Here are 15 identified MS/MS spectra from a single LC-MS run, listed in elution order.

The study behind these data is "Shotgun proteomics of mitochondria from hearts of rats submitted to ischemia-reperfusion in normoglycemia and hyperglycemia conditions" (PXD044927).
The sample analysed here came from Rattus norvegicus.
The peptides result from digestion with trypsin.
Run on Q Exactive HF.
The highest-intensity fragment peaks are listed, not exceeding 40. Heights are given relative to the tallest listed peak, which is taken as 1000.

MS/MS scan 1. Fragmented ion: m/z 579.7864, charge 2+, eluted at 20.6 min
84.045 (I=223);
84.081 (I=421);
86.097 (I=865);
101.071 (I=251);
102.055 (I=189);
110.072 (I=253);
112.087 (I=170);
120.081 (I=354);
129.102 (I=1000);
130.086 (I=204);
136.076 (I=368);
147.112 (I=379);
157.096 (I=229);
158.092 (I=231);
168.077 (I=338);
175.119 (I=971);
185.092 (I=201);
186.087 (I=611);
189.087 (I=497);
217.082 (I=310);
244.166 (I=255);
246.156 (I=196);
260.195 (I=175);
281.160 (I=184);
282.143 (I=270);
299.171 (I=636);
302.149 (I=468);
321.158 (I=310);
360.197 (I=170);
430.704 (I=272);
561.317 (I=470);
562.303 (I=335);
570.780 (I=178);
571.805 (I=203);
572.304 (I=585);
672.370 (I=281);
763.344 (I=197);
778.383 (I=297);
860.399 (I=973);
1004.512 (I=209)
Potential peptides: {"QGIPTTDDSPK": "99%"}
Annotated peaks: y1 +K at 147.112 | y2 +P at 244.166 | y7 at 763.344 | y8 +P at 860.399 | y8(2+) at 430.704 | b2 +QG at 186.087 | b3 +I at 299.171 | y1-18 at 129.102 | y1-17 at 130.086 | b2-18 at 168.077 | b3-18 at 281.160 | b3-17 at 282.143 | a1 at 101.071 | a2 at 158.092 | precursor-18(2+) at 570.780 | immonium Q-17 at 84.045 | immonium K-17 at 84.081 | immonium L/I at 86.097

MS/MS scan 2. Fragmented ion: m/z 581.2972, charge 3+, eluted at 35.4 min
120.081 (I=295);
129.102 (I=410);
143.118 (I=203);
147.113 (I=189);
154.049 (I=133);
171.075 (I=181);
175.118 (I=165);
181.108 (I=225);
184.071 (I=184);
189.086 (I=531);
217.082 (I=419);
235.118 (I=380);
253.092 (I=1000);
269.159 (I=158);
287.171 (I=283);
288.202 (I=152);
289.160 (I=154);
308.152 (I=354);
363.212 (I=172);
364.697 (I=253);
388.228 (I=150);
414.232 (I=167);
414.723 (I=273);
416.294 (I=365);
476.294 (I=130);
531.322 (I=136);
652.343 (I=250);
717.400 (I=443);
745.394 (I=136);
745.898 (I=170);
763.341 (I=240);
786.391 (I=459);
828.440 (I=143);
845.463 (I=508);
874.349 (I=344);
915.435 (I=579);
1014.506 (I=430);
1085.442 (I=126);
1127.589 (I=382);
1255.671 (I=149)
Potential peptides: {"HDPHKLVEGC[Nethylmaleimide]LVGGR": "99%"}
Annotated peaks: y1 +R at 175.118 | y3 +GG at 289.160 | y4 +V at 388.228 | y7 +GC[Nethylmaleimide]L at 786.391 | y8 +E at 915.435 | y9 +V at 1014.506 | y10 +L at 1127.589 | y11 +K at 1255.671 | y13(2+) +PH at 745.394 | b2 +HD at 253.092 | b5(2+) +PHK at 308.152 | b6(2+) +L at 364.697 | b7(2+) +V at 414.232 | internal PHK at 363.212 | internal PHKL at 476.294 | y13(2+) isotope at 745.898
Another precursor seems to contribute: GSGIQWDLRK (2+, m/z 580.31): y1 at 147.113 | y3 at 416.294 | y4 at 531.322 | y5 at 717.400 | y6 at 845.463

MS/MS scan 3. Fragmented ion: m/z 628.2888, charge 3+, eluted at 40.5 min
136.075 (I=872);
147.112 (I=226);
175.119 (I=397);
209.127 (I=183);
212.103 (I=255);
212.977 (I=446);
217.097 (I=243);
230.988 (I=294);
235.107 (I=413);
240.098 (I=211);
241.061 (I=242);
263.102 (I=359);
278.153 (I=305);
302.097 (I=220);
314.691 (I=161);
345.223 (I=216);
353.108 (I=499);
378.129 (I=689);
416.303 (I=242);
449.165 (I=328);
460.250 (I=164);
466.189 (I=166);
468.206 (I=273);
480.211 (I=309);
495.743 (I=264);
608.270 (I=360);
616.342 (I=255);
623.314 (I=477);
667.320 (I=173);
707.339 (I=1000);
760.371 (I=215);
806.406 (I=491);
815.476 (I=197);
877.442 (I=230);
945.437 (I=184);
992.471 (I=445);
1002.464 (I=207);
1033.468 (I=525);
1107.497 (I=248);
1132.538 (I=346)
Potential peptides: {"EQYEEEMEAKAELQR": "90%"}
Annotated peaks: y1 +R at 175.119 | y5 at 616.342 | y7 +AK at 815.476 | y11(2+) at 667.320 | b2-18 at 240.098 | immonium Y at 136.075

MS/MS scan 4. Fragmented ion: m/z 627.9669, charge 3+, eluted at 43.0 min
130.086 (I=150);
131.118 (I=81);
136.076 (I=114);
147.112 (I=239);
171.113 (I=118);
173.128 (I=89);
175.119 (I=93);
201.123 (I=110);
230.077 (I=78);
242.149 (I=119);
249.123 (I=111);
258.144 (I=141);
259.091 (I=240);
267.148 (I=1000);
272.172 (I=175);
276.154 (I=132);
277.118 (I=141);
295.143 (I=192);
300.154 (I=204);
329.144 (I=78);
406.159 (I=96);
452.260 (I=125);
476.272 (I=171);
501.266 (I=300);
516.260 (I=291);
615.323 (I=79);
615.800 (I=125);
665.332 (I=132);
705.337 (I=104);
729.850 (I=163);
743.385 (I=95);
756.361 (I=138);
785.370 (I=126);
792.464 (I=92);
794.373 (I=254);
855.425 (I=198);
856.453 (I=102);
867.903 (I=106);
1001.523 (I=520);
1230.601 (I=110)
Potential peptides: {"FFEEVNDPAKNDSLEK": "99%"}
Annotated peaks: y1 +K at 147.112 | y2 +E at 276.154 | y4 +SL at 476.272 | y6 +ND at 705.337 | y9 +PAK at 1001.523 | y9(2+) at 501.266 | y11 +ND at 1230.601 | y11(2+) at 615.800 | y12(2+) +V at 665.332 | y13(2+) +E at 729.850 | y14(2+) +E at 794.373 | y15(2+) +F at 867.903 | b2 +FF at 295.143 | y1-17 at 130.086 | y2-18 at 258.144 | y14-18(2+) at 785.370 | a2 at 267.148 | internal SL-28 at 173.128 | internal SL at 201.123 | internal ND at 230.077 | internal FE-28 at 249.123 | internal EE at 259.091 | internal FE at 277.118 | internal VND at 329.144 | internal FEE at 406.159

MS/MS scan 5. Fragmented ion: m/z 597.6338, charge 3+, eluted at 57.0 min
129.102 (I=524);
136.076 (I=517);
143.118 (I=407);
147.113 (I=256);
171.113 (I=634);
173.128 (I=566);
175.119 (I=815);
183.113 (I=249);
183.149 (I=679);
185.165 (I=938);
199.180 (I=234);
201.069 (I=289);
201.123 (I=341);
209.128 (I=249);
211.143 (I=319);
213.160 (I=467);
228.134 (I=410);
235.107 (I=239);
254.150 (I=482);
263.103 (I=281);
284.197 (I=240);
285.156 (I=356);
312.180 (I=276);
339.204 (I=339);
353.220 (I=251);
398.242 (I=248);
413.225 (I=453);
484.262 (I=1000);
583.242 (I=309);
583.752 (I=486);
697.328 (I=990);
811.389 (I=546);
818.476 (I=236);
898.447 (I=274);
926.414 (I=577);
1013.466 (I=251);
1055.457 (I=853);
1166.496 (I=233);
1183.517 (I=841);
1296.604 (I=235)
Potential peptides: {"LGLNPLQEDC[Nethylmaleimide]VATHR": "99%"}
Annotated peaks: y1 +R at 175.119 | y2 +H at 312.180 | y3 +T at 413.225 | y4 +A at 484.262 | y6 +C[Nethylmaleimide]V at 811.389 | y7 +D at 926.414 | y8 +E at 1055.457 | y9 +Q at 1183.517 | y10 +L at 1296.604 | y11(2+) +P at 697.328 | b2 +LG at 171.113 | b3 +L at 284.197 | b4 +N at 398.242 | y9-17 at 1166.496 | y9-17(2+) at 583.752 | a2 at 143.118 | internal PL-28 at 183.149 | internal PL at 211.143 | internal LN at 228.134 | internal GLN at 285.156 | internal PLQ at 339.204

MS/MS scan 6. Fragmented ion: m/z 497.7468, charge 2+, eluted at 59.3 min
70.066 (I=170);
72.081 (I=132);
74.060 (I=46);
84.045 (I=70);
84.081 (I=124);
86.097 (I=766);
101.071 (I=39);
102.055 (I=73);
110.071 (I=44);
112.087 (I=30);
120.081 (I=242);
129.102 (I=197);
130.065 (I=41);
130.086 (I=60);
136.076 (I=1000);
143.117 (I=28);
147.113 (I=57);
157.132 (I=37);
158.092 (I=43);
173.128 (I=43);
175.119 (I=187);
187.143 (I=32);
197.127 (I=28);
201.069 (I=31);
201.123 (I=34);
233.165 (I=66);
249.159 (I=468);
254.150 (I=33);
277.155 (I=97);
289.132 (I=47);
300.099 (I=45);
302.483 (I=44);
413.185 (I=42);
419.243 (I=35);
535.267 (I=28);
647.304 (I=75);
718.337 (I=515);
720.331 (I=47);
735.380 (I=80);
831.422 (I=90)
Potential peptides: {"YLAC[Nethylmaleimide]LMR": "99%"}
Annotated peaks: y1 +R at 175.119 | y3 +LM at 419.243 | y4 +C[Nethylmaleimide] at 647.304 | y5 +A at 718.337 | y6 +L at 831.422 | b2 +YL at 277.155 | y1-17 at 158.092 | y2-17 at 289.132 | a2 at 249.159 | internal AC[Nethylmaleimide] at 300.099 | internal LAC[Nethylmaleimide] at 413.185 | immonium L/I at 86.097 | immonium R-17 at 112.087 | immonium Y at 136.076

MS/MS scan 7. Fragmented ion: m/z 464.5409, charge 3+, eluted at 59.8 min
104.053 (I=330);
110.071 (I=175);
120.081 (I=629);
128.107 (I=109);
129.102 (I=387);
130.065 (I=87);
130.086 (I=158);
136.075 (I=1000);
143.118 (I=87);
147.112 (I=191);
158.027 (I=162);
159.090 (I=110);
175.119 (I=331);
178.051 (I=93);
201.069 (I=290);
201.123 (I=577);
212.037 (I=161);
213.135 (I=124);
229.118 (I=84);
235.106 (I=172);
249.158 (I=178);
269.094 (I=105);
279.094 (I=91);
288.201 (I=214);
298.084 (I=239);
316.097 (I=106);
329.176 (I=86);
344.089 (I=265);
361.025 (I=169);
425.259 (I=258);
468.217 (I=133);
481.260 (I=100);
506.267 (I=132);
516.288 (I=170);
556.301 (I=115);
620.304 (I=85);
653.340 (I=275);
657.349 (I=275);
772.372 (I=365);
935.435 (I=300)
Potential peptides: {"C[Nethylmaleimide]DIYDTMHLR": "99%"}
Annotated peaks: y1 +R at 175.119 | y2 +L at 288.201 | y3 +H at 425.259 | y3(2+) at 213.135 | y4 +M at 556.301 | y5 +T at 657.349 | y5(2+) at 329.176 | y6 +D at 772.372 | y7 +Y at 935.435 | y7(2+) at 468.217 | b2 +C[Nethylmaleimide]D at 344.089 | a1 at 201.069 | a2 at 316.097 | internal DI-28 at 201.123 | internal DI at 229.118 | internal YD at 279.094 | immonium M at 104.053 | immonium H at 110.071 | immonium Y at 136.075

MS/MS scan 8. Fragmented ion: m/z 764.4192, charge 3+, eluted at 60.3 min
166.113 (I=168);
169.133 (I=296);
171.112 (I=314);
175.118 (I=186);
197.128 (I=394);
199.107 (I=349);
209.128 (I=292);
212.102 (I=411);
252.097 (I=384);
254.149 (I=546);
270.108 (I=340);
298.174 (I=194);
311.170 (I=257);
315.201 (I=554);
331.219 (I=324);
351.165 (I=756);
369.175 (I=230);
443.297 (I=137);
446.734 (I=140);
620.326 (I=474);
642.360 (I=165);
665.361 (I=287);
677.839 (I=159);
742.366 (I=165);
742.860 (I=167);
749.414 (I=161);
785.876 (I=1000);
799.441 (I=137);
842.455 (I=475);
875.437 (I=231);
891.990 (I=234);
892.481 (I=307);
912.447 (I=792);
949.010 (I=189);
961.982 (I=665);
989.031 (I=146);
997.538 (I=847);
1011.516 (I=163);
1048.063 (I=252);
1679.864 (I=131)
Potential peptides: {"VPTPNVSVVDLTC[Nethylmaleimide]RLEKPAK": "90%"}
Annotated peaks: y3 +PAK at 315.201 | y4 +K at 443.297 | y10(2+) at 642.360 | y12(2+) +VD at 749.414 | y14(2+) +SV at 842.455 | y15(2+) +V at 891.990 | y16(2+) +N at 949.010 | y17(2+) +P at 997.538 | y17(3+) at 665.361 | y18(2+) +T at 1048.063 | b2 +VP at 197.128 | b3 +T at 298.174 | b17(2+) at 989.031 | a2 at 169.133 | internal PNV at 311.170

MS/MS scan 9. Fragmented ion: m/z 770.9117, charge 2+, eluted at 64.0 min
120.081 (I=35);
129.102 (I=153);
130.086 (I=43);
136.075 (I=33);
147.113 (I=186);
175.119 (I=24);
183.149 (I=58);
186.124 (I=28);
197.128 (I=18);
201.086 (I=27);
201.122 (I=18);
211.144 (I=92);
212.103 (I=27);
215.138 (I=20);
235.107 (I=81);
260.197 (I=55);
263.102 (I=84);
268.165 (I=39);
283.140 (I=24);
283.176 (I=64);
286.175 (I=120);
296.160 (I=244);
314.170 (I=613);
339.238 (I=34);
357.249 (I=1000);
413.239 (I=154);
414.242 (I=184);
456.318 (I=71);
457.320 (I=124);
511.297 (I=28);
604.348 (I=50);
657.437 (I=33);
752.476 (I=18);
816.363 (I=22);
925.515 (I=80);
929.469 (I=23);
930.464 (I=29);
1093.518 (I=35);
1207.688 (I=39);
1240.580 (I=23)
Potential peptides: {"DFAPGKPLNC[Nethylmaleimide]IIK": "90%"}
Annotated peaks: y1 +K at 147.113 | y2 +I at 260.197 | y7 at 925.515 | y10 +PGK at 1207.688 | y10(2+) at 604.348 | b2 +DF at 263.102 | y1-18 at 129.102 | y1-17 at 130.086 | a2 at 235.107 | immonium F at 120.081

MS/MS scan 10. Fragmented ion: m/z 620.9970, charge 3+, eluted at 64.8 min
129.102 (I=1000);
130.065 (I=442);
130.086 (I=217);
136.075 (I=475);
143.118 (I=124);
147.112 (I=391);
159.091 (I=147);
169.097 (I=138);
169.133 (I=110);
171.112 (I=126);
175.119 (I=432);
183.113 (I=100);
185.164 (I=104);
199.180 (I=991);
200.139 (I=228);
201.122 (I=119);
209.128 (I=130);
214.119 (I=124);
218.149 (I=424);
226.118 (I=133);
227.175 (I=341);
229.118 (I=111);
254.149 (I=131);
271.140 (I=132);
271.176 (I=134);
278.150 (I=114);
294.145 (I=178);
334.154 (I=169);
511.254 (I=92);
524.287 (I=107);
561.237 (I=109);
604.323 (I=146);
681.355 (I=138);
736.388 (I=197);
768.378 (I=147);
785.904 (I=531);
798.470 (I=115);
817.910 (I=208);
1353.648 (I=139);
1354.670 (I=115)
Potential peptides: {"LIVNLM[Oxidation]RPLAYC[Nethylmaleimide]DAK": "90%"}
Annotated peaks: y1 +K at 147.112 | y2 +A at 218.149 | y4 +C[Nethylmaleimide]D at 561.237 | y12(2+) at 768.378 | y13(2+) +V at 817.910 | b2 +LI at 227.175 | y1-18 at 129.102 | y1-17 at 130.086 | y2-18 at 200.139 | y2-17 at 201.122 | y13-64(2+) at 785.904 | a2 at 199.180 | immonium Y at 136.075

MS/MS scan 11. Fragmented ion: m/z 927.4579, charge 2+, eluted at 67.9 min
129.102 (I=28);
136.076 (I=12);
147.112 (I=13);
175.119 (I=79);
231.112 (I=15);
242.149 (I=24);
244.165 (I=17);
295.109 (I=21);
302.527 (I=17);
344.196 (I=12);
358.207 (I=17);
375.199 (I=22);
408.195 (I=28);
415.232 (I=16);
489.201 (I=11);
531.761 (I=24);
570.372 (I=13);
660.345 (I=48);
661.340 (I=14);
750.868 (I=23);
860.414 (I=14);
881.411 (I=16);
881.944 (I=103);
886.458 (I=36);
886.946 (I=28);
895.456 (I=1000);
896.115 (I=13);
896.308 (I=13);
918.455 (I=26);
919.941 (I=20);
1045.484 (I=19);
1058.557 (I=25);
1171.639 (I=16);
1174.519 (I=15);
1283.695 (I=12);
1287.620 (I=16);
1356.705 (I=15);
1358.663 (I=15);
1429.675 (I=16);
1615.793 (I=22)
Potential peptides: {"M[Oxidation]FLAALESSLDREAER": "90%"}
Annotated peaks: y1 +R at 175.119 | y3 +AE at 375.199 | y5 +RE at 660.345 | y9(2+) at 531.761 | b2 +M[Oxidation]F at 295.109 | b3 +L at 408.195 | y9-17 at 1045.484 | y10-17 at 1174.519 | y11-17 at 1287.620 | y12-17 at 1358.663 | y13-17 at 1429.675 | b2-64 at 231.112 | b3-64 at 344.196 | b4-64 at 415.232 | b15-64 at 1615.793 | precursor-64(2+) at 895.456 | precursor-18(2+) at 918.455

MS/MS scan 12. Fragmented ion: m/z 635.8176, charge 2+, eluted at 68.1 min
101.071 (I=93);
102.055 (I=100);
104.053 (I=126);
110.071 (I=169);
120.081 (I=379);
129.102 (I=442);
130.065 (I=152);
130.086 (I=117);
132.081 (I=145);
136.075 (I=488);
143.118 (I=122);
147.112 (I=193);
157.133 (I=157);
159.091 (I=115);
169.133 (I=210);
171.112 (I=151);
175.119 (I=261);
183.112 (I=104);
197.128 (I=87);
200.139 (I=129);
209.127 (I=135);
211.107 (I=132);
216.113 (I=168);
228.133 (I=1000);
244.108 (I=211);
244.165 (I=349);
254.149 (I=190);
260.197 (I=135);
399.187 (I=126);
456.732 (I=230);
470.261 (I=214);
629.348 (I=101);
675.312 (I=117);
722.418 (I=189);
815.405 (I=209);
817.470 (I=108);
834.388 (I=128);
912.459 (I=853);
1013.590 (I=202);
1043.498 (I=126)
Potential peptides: {"LNMPGELC[Nethylmaleimide]IR": "99%"}
Annotated peaks: y1 +R at 175.119 | y4 +LC[Nethylmaleimide]I at 629.348 | y6 +GE at 815.405 | y7 +P at 912.459 | y7(2+) at 456.732 | y8 +M at 1043.498 | b2 +LN at 228.133 | b2-17 at 211.107 | a2 at 200.139 | immonium E at 102.055 | immonium M at 104.053

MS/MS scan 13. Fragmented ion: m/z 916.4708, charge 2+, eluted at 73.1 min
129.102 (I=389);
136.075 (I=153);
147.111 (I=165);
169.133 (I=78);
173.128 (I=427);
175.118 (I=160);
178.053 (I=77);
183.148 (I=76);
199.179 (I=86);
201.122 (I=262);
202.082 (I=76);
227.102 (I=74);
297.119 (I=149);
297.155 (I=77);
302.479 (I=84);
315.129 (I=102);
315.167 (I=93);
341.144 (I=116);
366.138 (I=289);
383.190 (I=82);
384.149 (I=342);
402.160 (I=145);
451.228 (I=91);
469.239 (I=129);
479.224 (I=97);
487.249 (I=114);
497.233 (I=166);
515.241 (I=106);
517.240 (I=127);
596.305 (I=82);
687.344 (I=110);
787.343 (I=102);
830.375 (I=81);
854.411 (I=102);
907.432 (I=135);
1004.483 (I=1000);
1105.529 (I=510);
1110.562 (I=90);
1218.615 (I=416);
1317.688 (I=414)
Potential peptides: {"EANSIVITPGYGLC[Nethylmaleimide]AAK": "99%"}
Annotated peaks: y1 +K at 147.111 | y4 +C[Nethylmaleimide]AA at 517.240 | y6 +GL at 687.344 | y8 +GY at 907.432 | y9 +P at 1004.483 | y10 +T at 1105.529 | y11 +I at 1218.615 | y12 +V at 1317.688 | b3 +EAN at 315.129 | b4 +S at 402.160 | b5 +I at 515.241 | y1-18 at 129.102 | y2-17 at 201.122 | b3-18 at 297.119 | b4-18 at 384.149 | b5-18 at 497.233 | b6-18 at 596.305 | a5 at 487.249 | internal NS at 202.082 | internal NSI-18 at 297.155 | internal NSI at 315.167 | immonium Y at 136.075

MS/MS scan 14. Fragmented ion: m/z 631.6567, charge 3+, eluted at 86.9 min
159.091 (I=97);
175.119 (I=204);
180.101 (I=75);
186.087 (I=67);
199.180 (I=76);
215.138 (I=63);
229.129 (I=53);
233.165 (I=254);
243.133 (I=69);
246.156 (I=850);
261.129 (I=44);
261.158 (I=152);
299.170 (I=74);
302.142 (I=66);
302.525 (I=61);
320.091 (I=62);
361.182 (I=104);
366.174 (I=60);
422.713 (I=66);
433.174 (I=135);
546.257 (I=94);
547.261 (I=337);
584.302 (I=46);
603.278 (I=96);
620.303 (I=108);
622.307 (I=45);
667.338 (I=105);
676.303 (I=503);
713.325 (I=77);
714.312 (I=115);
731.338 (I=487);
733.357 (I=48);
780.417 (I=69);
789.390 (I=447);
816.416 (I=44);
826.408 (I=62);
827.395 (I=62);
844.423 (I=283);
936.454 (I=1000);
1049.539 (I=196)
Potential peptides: {"LM[Oxidation]GDLGQLIFLEWDAR": "99%"}
Annotated peaks: y1 +R at 175.119 | y2 +A at 246.156 | y3 +D at 361.182 | y4 +W at 547.261 | y5 +E at 676.303 | y6 +L at 789.390 | y7 +F at 936.454 | y8 +I at 1049.539 | b2 +LM[Oxidation] at 261.129 | b4 +GD at 433.174 | b5 +L at 546.257 | b6 +G at 603.278 | b7 +Q at 731.338 | b8 +L at 844.423 | y2-17 at 229.129 | b7-64 at 667.338 | b7-18 at 713.325 | b7-17 at 714.312 | b8-64 at 780.417 | b8-18 at 826.408 | b8-17 at 827.395 | internal GQ at 186.087 | internal LE-28 at 215.138 | internal IF-28 at 233.165 | internal LE at 243.133 | internal IF at 261.158 | internal LGQ at 299.170 | internal M[Oxidation]GD at 320.091 | immonium W at 159.091

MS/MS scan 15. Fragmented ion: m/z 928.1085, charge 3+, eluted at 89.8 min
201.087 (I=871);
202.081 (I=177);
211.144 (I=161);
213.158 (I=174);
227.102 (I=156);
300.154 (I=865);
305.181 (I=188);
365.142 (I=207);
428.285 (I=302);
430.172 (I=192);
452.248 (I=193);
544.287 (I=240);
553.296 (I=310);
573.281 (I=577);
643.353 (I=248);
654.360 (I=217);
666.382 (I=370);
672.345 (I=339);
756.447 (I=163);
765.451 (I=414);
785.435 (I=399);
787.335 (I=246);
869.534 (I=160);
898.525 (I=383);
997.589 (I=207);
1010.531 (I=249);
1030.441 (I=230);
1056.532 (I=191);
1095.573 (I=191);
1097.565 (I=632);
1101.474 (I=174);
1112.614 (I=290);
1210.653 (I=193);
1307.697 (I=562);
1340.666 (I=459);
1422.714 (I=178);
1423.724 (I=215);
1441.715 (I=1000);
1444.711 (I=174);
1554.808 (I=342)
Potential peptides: {"WENPLM[Oxidation]GWASTADPLSNMVLTFSAK": "99%"}
Annotated peaks: y3 +SAK at 305.181 | y4 +F at 452.248 | y5 +T at 553.296 | y6 +L at 666.382 | y7 +V at 765.451 | y9 +NM at 1010.531 | y10 +S at 1097.565 | y11 +L at 1210.653 | y12 +P at 1307.697 | y12(2+) at 654.360 | y13 +D at 1422.714 | b3 +WEN at 430.172 | b6 +PLM[Oxidation] at 787.335 | b8 +GW at 1030.441 | b9 +A at 1101.474 | y13 isotope at 1423.724
Another precursor seems to contribute: AEVITC[Nethylmaleimide]DVLLVC[Nethylmaleimide]IGR (2+, m/z 927.48): b2 at 201.087 | b3 at 300.154 | y4 at 573.281 | y5 at 672.345 | y6 at 785.435 | y8 at 997.589 | y9 at 1112.614 | y10 at 1340.666 | y11 at 1441.715